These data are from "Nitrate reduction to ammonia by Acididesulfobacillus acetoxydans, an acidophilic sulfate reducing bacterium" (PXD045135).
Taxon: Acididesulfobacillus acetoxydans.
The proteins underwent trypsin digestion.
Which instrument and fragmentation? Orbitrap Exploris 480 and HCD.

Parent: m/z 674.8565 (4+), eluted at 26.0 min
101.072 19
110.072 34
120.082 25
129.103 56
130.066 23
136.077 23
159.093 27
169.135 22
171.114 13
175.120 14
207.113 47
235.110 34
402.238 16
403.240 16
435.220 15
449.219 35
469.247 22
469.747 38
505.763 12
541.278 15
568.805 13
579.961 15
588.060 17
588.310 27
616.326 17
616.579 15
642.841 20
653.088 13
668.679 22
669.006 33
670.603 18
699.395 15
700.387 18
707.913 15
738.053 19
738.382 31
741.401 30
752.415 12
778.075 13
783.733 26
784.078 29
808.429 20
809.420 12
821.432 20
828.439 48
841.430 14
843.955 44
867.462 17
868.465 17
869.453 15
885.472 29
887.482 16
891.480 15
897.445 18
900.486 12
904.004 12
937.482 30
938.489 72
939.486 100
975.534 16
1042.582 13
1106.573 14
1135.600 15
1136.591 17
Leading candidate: SFLHSTSHLASEKTQTLSQYFRK [90%]
PTMs: none
Molecular formula: C120H186N34O37
Theoretical neutral mass: 2695.3718 Da
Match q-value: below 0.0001
Protein match: PRC-barrel domain protein (DEACI_0527, A0A8S0VVP1)
Location: 177-199
What each peak is:
129.103 → y1-18
828.439 → y6
207.113 → a2
843.955 → y14(2+)
449.219 → b8(2+)
110.072 → immonium H
235.110 → b2
738.382 → y19(3+) 13C
741.401 → y5
588.310 → y20(4+) 13C
783.733 → y20(3+)
120.082 → immonium F
136.077 → immonium Y
821.432 → y21(3+)
808.429 → y13(2+)
101.072 → immonium Q
738.053 → y19(3+)
670.603 → precursor-17(4+)
700.387 → y11(2+)
616.326 → y21(4+)
588.060 → y20(4+)
891.480 → y15-18(2+)
616.579 → y21(4+) 13C
541.278 → b10(2+)
1106.573 → y19(2+)
1042.582 → y8
900.486 → y15(2+)
505.763 → b9(2+)